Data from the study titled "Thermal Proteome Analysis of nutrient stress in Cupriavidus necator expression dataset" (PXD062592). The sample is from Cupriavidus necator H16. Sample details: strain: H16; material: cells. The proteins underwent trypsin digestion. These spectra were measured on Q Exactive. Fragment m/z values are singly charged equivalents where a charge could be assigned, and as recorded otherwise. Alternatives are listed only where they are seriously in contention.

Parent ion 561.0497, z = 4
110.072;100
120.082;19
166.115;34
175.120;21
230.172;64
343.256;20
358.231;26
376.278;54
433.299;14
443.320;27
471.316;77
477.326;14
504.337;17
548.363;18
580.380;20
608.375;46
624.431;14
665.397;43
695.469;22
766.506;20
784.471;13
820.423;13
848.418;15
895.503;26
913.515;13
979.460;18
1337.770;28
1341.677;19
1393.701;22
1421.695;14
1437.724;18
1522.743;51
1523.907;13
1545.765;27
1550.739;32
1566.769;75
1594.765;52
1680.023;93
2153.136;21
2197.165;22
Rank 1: [TMT6plex]-AGLHGFTMALAQEVATK[TMT6plex] plus a calcium ion in place of two protons (+37.947 Da), site not determined, fairly high
Source protein: Acetoacetyl-CoA reductase (phaB, P14697); Precursor neutral mass: 2240.170 Da
Marked peaks: y(1) (376.278) | y(2) (477.326) | y(3) (548.363) | b(2) (358.231) | b(3) (471.316) | b(4) (608.375) | b(5) (665.397) | b(7) (913.515) | b(13) (1594.765) | b(7)-H2O (895.503) | a(3) (443.320) | a(4) (580.380) | a(13) (1566.769) | Imm-H (110.072) | Imm-F (120.082) | intact tag (230.172)